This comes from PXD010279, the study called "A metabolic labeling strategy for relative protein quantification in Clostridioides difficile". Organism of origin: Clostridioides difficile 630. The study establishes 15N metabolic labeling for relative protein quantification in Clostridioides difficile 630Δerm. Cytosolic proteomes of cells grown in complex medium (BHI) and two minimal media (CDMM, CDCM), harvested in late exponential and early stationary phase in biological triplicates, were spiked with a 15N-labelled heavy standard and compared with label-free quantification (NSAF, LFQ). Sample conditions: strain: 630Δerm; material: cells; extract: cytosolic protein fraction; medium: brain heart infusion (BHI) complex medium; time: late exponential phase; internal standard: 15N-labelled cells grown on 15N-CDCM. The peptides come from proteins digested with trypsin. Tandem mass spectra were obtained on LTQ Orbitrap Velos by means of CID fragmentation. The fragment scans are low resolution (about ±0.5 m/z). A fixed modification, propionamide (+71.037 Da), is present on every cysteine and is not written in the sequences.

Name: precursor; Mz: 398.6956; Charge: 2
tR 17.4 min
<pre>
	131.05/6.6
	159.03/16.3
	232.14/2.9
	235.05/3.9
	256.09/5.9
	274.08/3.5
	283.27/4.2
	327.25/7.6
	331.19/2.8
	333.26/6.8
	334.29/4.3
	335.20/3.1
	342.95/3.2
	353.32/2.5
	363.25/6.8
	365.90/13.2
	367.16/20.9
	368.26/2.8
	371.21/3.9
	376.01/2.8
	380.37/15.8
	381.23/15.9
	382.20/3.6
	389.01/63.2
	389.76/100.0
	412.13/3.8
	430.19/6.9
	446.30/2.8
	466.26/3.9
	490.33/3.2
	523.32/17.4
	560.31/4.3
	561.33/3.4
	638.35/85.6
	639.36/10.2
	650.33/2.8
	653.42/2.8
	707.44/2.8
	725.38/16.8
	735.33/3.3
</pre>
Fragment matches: [(367.16, "y3 +GYK"), (466.26, "y4 +V"), (523.32, "y5 +G"), (638.35, "y6 +N(+0.98)"), (725.38, "y7 +S"), (363.25, "y7++"), (159.03, "b2 +AS"), (274.08, "b3 +N(+0.98)"), (331.19, "b4 +G"), (430.19, "b5 +V"), (650.33, "b7 +GY"), (256.09, "b3-H2O"), (412.13, "b5-H2O"), (131.05, "a2"), (389.76, "p-H2O++"), (368.26, "y3 isotope"), (639.36, "y6 isotope")]
Putative IDs:
- ASN(+0.98)GVGYK - confident, 99%
Modifications: deamidation on N3
Molecular formula: C34H53N9O13
Bonds covered: 6 of 7
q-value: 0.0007
Protein: Pyruvate carboxylase (pycA, Q18CA4)
Protein positions: 613-620
Organism: Clostridioides difficile
Neutral mass: 795.377 Da